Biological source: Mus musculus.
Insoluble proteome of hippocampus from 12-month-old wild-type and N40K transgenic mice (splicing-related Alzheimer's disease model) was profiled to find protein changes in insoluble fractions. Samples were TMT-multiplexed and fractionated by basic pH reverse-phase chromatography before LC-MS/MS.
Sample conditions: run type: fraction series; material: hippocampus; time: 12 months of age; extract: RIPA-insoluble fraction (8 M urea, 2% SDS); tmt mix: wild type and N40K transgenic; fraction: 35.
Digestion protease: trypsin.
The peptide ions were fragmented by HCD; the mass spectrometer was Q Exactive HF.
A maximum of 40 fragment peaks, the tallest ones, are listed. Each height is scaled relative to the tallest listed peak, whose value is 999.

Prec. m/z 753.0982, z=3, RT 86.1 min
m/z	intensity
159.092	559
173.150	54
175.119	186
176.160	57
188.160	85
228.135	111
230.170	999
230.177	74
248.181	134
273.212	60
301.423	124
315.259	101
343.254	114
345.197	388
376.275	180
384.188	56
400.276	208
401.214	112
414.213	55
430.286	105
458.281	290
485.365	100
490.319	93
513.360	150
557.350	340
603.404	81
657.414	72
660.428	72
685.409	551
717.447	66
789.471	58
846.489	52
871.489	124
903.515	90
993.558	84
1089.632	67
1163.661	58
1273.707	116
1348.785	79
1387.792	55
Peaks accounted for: 175.119 [y1], 401.214 [y3], 1273.707 [y10], 345.197 [b1], 458.281 [b2], 557.350 [b3], 685.409 [b4], 871.489 [b5], 384.188 [y3-NH3], 430.286 [a2], 657.414 [a4], 228.135 [internal-VQ], 414.213 [internal-VQW], 159.092 [W immonium], 230.170 [intact tag]
Best match: [+229.1629]-DIVQWLNASSGVK[+229.1629]PER (0.99)
Mods: a TMT 6/10/11-plex tag on the N-terminus and a TMT 6/10/11-plex tag on K13
Precursor mass error: +4.2 ppm
Explained intensity: 64%
Cleavages seen: 8 of 15
Protein match: Rapamycin-insensitive companion of mTOR (Rictor, Q6QI06)
Residues the ladder does not order: N7-K13, P14-E15
Probably co-isolated: [+229.1629]-LGIFENLNK[+229.1629], 2+, precursor 753.46. Ions: 376.275 [y1], 400.276 [b2], 490.319 [y2], 513.360 [b3], 603.404 [y3], 660.428 [b4], 717.447 [y4], 789.471 [b5], 846.489 [y5], 903.515 [b6], 993.558 [y6], 1163.661 [y8]